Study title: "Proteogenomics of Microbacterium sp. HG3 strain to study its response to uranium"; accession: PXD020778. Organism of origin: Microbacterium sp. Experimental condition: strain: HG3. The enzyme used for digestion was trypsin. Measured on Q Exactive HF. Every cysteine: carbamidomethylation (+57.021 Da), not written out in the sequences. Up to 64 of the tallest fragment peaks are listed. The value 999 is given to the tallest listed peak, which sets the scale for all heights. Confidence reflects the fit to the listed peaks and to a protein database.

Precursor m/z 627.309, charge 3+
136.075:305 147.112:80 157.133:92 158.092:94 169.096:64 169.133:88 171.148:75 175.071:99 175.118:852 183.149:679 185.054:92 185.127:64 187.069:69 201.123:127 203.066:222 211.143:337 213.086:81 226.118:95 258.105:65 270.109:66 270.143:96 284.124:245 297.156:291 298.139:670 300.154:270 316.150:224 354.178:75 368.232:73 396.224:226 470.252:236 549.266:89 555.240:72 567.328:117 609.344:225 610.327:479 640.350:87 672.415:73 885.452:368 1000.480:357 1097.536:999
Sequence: DSLADAPLPDGSTGIGHTR
Confidence in the match: 0.90
Alternative assignments: nothing close
Mods: none
Calculated monoisotopic mass: 1878.9072 Da
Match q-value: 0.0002
Source protein: Glutamine--fructose-6-phosphate transaminase (Isomerizing) (glmS, A0ACD4B807)
Precursor neutral mass: 1878.905 Da
Residues the ladder does not order: D1-S2, A4-L8, G11-T13, G14-I15, G16-T18
Fragment matches:
175.118: y1
470.252: y4
640.350: y6
885.452: y9
1000.480: y10
1097.536: y11
549.266: y11^2
203.066: b2
316.150: b3
158.092: y1-NH3
185.054: b2-H2O
298.139: b3-H2O
555.240: b6-H2O
175.071: a2
157.133: int LA-CO
169.096: int AP
183.149: int PL-CO
185.127: int LA
187.069: int AD
201.123: int SL
211.143: int PL
213.086: int PD
270.109: int PDG
284.124: int DAP
300.154: int LAD